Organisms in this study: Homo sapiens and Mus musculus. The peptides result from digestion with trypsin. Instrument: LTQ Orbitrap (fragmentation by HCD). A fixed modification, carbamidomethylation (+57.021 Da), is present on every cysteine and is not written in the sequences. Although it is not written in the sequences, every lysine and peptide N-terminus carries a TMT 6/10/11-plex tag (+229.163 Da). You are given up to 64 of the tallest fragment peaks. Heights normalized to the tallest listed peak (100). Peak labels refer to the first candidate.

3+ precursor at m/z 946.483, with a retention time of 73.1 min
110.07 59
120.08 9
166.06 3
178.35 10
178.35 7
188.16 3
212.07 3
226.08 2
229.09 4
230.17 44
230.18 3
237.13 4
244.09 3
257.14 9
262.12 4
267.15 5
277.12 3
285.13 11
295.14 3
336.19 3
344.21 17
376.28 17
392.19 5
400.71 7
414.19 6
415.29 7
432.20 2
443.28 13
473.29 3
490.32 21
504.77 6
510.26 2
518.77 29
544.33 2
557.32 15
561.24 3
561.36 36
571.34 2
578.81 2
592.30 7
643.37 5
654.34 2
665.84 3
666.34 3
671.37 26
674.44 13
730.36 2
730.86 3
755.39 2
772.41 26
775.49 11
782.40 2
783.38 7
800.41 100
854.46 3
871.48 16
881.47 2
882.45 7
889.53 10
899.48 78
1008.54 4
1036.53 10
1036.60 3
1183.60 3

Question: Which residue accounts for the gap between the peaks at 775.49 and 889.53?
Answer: The match is asparagine (N): gap 114.04, residue mass 114.04.

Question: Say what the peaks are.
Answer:
110.07  imm(H)
120.08  imm(F)
226.08  NE-H2O internal
229.09  NN internal
230.17  cleaved tag
237.13  VH internal
244.09  NE internal
257.14  HF-CO internal
262.12  NF internal
267.15  FF-CO internal
277.12  FE internal
285.13  HF internal
295.14  FF internal
344.21  b1
376.28  y1
415.29  a2
432.20  HFF internal
443.28  b2
473.29  y2-NH3
490.32  y2
510.26  b7-NH3 2+
518.77  b7 2+
544.33  y3-NH3
557.32  b3
561.24  HFFE internal
561.36  y3
592.30  b8 2+
643.37  a4
654.34  b4-NH3
665.84  b9 2+
666.34  b9 2+ M+1
671.37  b4
674.44  y4
730.36  b10 2+
730.86  b10 2+ M+1
772.41  a5
775.49  y5
782.40  b5-H2O
783.38  b5-NH3
800.41  b5
871.48  a6
881.47  b6-H2O
882.45  b6-NH3
889.53  y6
899.48  b6
1008.54  a7
1036.53  b7
1036.60  y7
1183.60  b8

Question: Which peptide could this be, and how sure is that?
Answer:
1. NVNNEVHFFENNNFNTIANK: very high, 99%

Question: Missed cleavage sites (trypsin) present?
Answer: Missed cleavages: none.

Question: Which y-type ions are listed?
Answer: y1, y2, y3, y4, y5, y6 and y7.